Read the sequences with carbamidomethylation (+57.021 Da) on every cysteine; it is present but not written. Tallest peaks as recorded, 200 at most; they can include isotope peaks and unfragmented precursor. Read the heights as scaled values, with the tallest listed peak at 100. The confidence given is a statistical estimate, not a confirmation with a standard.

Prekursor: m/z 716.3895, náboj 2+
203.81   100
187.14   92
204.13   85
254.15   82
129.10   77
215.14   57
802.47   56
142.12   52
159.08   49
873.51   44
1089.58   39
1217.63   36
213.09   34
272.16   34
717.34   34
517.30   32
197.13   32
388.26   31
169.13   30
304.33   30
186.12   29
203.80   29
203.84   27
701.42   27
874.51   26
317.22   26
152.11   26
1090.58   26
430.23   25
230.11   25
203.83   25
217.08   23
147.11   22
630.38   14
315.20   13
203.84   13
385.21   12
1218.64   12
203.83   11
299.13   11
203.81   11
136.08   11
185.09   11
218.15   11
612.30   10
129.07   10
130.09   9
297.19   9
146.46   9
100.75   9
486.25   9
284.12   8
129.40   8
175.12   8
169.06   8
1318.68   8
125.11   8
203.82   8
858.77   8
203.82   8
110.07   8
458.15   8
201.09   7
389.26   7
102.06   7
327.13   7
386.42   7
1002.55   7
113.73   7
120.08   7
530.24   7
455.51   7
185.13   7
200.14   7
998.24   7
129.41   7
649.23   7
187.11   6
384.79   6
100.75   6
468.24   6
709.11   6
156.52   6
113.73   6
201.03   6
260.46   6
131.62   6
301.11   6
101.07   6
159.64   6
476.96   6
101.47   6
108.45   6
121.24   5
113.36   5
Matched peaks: 147.11 (y1 +K) | 204.13 (y2 +G) | 317.22 (y3 +I) | 388.26 (y4 +A) | 517.30 (y5 +E) | 630.38 (y6 +I) | 701.42 (y7 +A) | 802.47 (y8 +T) | 873.51 (y9 +A) | 1002.55 (y10 +E) | 1089.58 (y11 +S) | 1217.63 (y13 +GA) | 1318.68 (y14 +T) | 215.14 (b2 +LT) | 272.16 (b3 +G) | 430.23 (b5 +AS) | 129.10 (y1-H2O) | 130.09 (y1-NH3) | 186.12 (y2-H2O) | 187.11 (y2-NH3) | 197.13 (b2-H2O) | 254.15 (b3-H2O) | 612.30 (b7-H2O) | 187.14 (a2) | 101.07 (GA-CO internal) | 129.07 (GA internal) | 159.08 (TG internal) | 185.13 (AI internal) | 201.09 (EA internal) | 217.08 (SE internal) | 230.11 (TGA internal) | 385.21 (AIEA internal) | 102.06 (immonium E) | 389.26 (y4 M+1) | 874.51 (y9 M+1) | 1090.58 (y11 M+1) | 1218.64 (y13 M+1)
Candidates, best first:
1) LTGASEATAIEAIGK (0.99)
Calculated monoisotopic mass: 1430.7617 Da
Error: +1.9 ppm
Matched intensity: 59%
Residues the ladder does not order: none

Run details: The protease used was trypsin. Instrument of acquisition: Q Exactive.